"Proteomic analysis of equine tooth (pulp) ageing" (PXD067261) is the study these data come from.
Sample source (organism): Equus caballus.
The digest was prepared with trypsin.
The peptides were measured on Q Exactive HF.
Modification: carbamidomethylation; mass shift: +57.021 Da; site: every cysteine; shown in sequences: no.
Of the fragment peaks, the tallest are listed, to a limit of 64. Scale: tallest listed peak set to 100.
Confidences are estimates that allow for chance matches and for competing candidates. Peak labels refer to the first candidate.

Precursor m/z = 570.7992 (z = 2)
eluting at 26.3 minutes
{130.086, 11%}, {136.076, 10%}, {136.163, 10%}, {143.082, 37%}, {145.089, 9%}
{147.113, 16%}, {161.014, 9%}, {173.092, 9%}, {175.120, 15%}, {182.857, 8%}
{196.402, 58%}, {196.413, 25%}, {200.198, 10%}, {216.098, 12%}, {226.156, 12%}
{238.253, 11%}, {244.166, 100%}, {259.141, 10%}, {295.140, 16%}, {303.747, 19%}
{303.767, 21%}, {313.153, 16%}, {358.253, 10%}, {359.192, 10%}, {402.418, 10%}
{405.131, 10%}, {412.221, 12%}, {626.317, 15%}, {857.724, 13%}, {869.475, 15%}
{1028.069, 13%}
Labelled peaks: y1 at 147.113 | y2 at 244.166 | y3 at 359.192 | y8 at 869.475 | b2 at 143.082 | y1-NH3 at 130.086 | y2-H2O at 226.156 | internal PSQ-H2O at 295.140 | internal PSQ at 313.153 | internal PSQV at 412.221 | internal PSQVVD at 626.317
Assignment: AAEPSQVVDPK (confidence 99%)
Modified residues: none | Intensity explained: 47% | Bonds covered: 5 of 10 | Observed mass: 1139.584 Da | Order not fixed by the main ion series: P4-V8